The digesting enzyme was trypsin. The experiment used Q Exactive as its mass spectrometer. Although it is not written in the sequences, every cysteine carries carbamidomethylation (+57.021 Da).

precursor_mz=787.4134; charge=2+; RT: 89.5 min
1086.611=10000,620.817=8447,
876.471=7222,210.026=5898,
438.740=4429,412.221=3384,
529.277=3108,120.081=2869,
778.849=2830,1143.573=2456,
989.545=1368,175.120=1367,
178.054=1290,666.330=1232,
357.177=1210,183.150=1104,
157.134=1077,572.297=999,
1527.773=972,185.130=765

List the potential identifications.
AIDGMPIPLHPGAER (firm)

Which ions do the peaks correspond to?
157.13 = a2, 175.12 = y1, 185.13 = b2, 357.18 = b4, 438.74 = y8++, 529.28 = y5, 666.33 = y6, 876.47 = y8, 989.55 = y9, 1086.61 = y10

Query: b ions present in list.
b2 and b4.